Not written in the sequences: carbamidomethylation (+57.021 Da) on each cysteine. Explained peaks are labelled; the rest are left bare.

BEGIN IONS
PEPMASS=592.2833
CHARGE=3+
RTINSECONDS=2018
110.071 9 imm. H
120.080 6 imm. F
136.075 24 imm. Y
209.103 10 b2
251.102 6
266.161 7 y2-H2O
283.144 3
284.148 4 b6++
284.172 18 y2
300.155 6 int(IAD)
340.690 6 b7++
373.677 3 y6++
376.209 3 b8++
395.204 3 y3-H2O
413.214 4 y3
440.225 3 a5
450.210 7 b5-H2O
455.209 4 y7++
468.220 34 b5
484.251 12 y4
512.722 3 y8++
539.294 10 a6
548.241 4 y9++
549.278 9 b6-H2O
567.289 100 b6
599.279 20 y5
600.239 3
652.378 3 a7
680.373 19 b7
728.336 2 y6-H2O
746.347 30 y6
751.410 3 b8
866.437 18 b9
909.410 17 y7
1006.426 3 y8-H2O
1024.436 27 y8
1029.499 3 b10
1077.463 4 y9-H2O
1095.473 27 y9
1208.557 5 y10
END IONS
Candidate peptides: {"HASTAVIADYFDAEHK": "99%"}
Calculated monoisotopic mass: 1773.8322 Da
Precursor mass error: -2.3 ppm
Matched intensity: 98%
Source protein: Phosphoglycerate kinase (pgk, A0A2D3L615)
Species: Prevotella intermedia
Order not shown by the fragments: H1-A2, S3-A5, H15-K16

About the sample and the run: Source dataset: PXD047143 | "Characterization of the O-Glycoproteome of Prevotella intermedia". Sample from Prevotella intermedia ATCC 25611 = DSM 20706. Experimental condition: strain: ATCC 25611. The proteins were cleaved with trypsin. The peptides were measured on Orbitrap Fusion Lumos.